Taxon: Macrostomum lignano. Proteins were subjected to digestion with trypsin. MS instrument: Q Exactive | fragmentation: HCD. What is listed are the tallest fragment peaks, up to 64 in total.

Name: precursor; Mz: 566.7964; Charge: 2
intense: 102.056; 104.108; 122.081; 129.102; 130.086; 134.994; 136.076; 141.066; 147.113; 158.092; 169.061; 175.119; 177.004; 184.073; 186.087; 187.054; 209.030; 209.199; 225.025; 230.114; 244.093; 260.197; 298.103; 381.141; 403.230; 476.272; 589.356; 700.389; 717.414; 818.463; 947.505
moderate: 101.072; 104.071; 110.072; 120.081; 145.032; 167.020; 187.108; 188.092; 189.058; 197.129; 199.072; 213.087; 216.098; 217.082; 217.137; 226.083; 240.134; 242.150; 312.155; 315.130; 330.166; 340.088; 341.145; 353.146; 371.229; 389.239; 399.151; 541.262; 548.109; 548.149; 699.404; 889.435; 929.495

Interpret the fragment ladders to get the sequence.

Taking the precursor at m/z 566.7964 with its charge of 2+, we get a neutral mass of 1131.578 Da.

The y ions, taken from the C-terminus, build up from water plus a proton (19.018):
y1 147.113: +128.095 = K
y2 260.197: +113.084 = L/I
y3 389.239: +129.042 = E
y4 476.272: +87.033 = S
y5 589.356: +113.084 = L/I
y6 717.414: +128.058 = Q
y7 818.463: +101.049 = T
y8 947.505: +129.042 = E
Whole peptide (MH+) minus the last y ion: 185.08 = a gap that may be A + N, or G + Q (this step gives no order)

In the b series, reading runs from the N-terminus and begins at a proton (1.007):
b2 186.087: +185.080 = a gap that may be A + N, or G + Q (this step gives no order)
b3 315.130: +129.043 = E

That gives [185.080]ETQLSELK; these steps do not settle the rest. L is written for L/I.

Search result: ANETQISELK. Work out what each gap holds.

Gap 185.080 -> AN (185.080)
The whole peptide comes to 1131.577 Da, against 1131.578 measured.

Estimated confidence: 99%
Annotated peaks: b2 (186.087), y4 (476.272), y1-H2O (129.102), b2-NH3 (169.061), y2 (260.197), y7 (818.463), y1 (147.113), y5 (589.356), y8 (947.505), y6 (717.414), y6-NH3 (700.389), y1-NH3 (130.086), int TQ (230.114), imm E (102.056), b3-NH3 (298.103), int NE (244.093), a2 (158.092), b3 (315.130), imm Q (101.072), int SE (217.082), int ISE (330.166), y3-H2O (371.229), b4-NH3 (399.151), int ISE-H2O (312.155), int NE-CO (216.098), y3 (389.239), y8-H2O (929.495), y6-H2O (699.404), int SE-H2O (199.072), int NE-H2O (226.083), int QI (242.150)